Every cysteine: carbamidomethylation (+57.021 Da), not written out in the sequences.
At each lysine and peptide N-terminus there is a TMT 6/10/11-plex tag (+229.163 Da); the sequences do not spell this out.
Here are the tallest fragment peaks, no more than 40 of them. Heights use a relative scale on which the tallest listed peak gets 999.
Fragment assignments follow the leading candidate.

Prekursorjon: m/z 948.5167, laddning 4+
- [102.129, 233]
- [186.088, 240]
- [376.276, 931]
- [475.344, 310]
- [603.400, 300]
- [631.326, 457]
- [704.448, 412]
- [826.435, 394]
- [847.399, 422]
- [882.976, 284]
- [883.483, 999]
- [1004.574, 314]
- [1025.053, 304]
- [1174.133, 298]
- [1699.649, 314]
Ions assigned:
376.276,y1
475.344,y2
603.400,y3
704.448,y4
1004.574,y6
631.326,b5
847.399,b7
826.435,b14^2
882.976,b15^2
1025.053,b18^2
1174.133,b21^2
186.088,internal GQ
Suggested sequence: ASAGDSEPQNRPVLIVGQLANLQQANWTQVK (0.90)
Modifications: only the fixed ones
Chemical formula: C160[13C]8H274N46[15N]2O51
Theoretical neutral mass: 3790.0532 Da
Mass error: -4.1 ppm
Backbone bonds with an ion: 11 of 30
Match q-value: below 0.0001
From protein: Aminopeptidase-like 1 (npepl1, Q561T4)
Organism: Danio rerio
Measured neutral mass: 3790.038 Da
Order not fixed by the main ion series: A1-D5, S6-E7, P8-L14, V16-Q18, L19-N21, L22-A25, N26-W27

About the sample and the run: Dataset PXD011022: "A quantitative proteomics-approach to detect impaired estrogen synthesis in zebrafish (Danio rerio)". The analysed material came from Danio rerio. Sample conditions: material: testis; time: 21 days exposure. Enzymatic digestion was performed using trypsin. Data acquired on Q Exactive.